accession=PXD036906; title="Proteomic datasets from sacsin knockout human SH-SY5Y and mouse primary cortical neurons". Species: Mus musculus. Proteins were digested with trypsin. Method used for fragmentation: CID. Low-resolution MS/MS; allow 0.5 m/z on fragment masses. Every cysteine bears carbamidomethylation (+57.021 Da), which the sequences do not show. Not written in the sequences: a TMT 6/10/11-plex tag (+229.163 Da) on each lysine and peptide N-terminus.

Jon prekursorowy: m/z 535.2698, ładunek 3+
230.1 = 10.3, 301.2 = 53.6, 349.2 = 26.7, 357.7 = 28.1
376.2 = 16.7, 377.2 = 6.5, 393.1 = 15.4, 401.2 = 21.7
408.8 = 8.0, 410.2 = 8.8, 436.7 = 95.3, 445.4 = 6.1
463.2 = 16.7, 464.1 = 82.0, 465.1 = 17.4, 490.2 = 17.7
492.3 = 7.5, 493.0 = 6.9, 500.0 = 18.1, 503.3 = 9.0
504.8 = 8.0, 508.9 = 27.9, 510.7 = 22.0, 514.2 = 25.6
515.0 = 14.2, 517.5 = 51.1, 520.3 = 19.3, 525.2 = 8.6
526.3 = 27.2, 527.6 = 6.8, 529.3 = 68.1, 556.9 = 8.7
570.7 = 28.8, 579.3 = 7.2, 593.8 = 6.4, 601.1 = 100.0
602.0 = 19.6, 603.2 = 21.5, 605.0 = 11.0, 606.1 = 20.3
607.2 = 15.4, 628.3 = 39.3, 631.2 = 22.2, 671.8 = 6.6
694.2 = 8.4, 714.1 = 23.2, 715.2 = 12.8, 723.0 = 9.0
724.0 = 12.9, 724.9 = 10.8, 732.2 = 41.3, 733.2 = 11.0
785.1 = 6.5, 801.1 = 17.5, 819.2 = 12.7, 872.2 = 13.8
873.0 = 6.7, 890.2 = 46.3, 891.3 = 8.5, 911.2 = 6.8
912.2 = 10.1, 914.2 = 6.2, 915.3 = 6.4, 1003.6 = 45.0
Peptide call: MELESALHDSSR, secure
Theoretical neutral mass: 1602.7875 Da | Precursor mass error: +0.1 ppm | Share of listed intensity explained: 61% | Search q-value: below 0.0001 | From protein: Glypican-1 (Gpc1, Q9QZF2) | Protein positions: 83-94 | Organism: Mus musculus
Explained peaks:
230.1 = 10.3 [?], 301.2 = 53.6 [y5++], 349.2 = 26.7 [y3 or y6-NH3++], 357.7 = 28.1 [y6++]
376.2 = 16.7 [?], 377.2 = 6.5 [?], 393.1 = 15.4 [y7++], 401.2 = 21.7 [?]
408.8 = 8.0 [?], 410.2 = 8.8 [?], 436.7 = 95.3 [y8++], 445.4 = 6.1 [?]
463.2 = 16.7 [?], 464.1 = 82.0 [y4], 465.1 = 17.4 [y4 isotope], 490.2 = 17.7 [b2]
492.3 = 7.5 [y9-H2O++], 493.0 = 6.9 [?], 500.0 = 18.1 [?], 503.3 = 9.0 [?]
504.8 = 8.0 [?], 508.9 = 27.9 [?], 510.7 = 22.0 [?], 514.2 = 25.6 [?]
515.0 = 14.2 [?], 517.5 = 51.1 [?], 520.3 = 19.3 [?], 525.2 = 8.6 [?]
526.3 = 27.2 [?], 527.6 = 6.8 [?], 529.3 = 68.1 [precursor-H2O+++], 556.9 = 8.7 [?]
570.7 = 28.8 [b8++], 579.3 = 7.2 [?], 593.8 = 6.4 [?], 601.1 = 100.0 [y5]
602.0 = 19.6 [y5 isotope], 603.2 = 21.5 [b3], 605.0 = 11.0 [?], 606.1 = 20.3 [?]
607.2 = 15.4 [?], 628.3 = 39.3 [b9++], 631.2 = 22.2 [?], 671.8 = 6.6 [b10++]
694.2 = 8.4 [?], 714.1 = 23.2 [y6 or b4-H2O], 715.2 = 12.8 [?], 723.0 = 9.0 [?]
724.0 = 12.9 [?], 724.9 = 10.8 [?], 732.2 = 41.3 [b4], 733.2 = 11.0 [b4 isotope]
785.1 = 6.5 [y7], 801.1 = 17.5 [?], 819.2 = 12.7 [b5], 872.2 = 13.8 [y8]
873.0 = 6.7 [y8 isotope], 890.2 = 46.3 [b6], 891.3 = 8.5 [b6 isotope], 911.2 = 6.8 [?]
912.2 = 10.1 [?], 914.2 = 6.2 [?], 915.3 = 6.4 [?], 1003.6 = 45.0 [b7]